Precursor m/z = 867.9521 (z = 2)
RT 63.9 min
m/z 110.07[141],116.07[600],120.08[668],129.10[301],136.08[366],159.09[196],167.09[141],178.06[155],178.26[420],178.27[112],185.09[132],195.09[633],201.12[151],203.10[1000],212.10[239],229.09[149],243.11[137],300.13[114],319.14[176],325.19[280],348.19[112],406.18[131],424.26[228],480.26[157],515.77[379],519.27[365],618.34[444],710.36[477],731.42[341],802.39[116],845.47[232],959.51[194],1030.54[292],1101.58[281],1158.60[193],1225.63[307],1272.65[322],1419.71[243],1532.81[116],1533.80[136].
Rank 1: GHPNIVINNAAGNFISP
Chance of being right: 0.99
Modified residues: none
Molecular formula: C77H119N23O23
Monoisotopic mass: 1733.8849 Da
Error: +2.7 ppm
Bonds covered: 14 of 16
Organism: Homo sapiens
Measured neutral mass: 1733.890 Da
Annotated peaks: 110.07 is Imm-H, 116.07 is y1, 120.08 is Imm-F, 167.09 is a2, 185.09 is y2-18, 195.09 is b2, 201.12 is IS internal, 203.10 is y2, 212.10 is PN internal, 229.09 is NN internal, 243.11 is AGN internal, 300.13 is NNA internal, 319.14 is GNF internal, 325.19 is PNI internal, 348.19 is FIS internal, 406.18 is b4, 424.26 is PNIV internal, 480.26 is b9^2+, 515.77 is b10^2+, 519.27 is b5, 618.34 is b6, 710.36 is b14^2+, 731.42 is b7, 845.47 is b8, 959.51 is b9, 1030.54 is b10, 1101.58 is b11, 1158.60 is b12, 1272.65 is b13, 1419.71 is b14, 1532.81 is b15, 1533.80 is b15 isotope

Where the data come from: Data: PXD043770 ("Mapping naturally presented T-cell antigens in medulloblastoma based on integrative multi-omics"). Material from Homo sapiens was analysed. Recorded for this sample: material: brain tumor tissue; clinical group: medulloblastoma; extract: HLA class II immunoprecipitation (Tü39 and L243). No digest: the peptides were measured without adding a protease. Acquisition: HCD on Orbitrap Fusion Lumos.